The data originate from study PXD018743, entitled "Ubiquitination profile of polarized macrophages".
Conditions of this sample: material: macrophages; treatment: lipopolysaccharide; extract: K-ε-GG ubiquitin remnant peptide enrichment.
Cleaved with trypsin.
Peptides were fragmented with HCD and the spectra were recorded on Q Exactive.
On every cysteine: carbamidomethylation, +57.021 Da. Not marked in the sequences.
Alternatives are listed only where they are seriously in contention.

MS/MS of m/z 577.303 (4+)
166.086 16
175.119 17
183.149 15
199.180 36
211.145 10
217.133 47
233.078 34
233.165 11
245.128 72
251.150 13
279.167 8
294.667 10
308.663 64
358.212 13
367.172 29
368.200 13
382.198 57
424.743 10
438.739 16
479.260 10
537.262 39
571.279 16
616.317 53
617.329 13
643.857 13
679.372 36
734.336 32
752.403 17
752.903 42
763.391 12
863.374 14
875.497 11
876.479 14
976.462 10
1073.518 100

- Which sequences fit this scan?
  HLIDHFIPFLPLEYCHVR
Conf.: 99%

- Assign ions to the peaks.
  y1 175.119
internal IP-CO 183.149
internal IP 211.145
internal PF-CO 217.133
internal PF 245.128
b2 251.150
b5^2+ 308.663
internal FIP 358.212
b6^2+ 382.198
b7^2+ 438.739
b4 479.260
y8^2+ 537.262
y4 571.279
b5 616.317
y5 734.336
b6 763.391
y6 863.374
b7 876.479
y7 976.462
y8 1073.518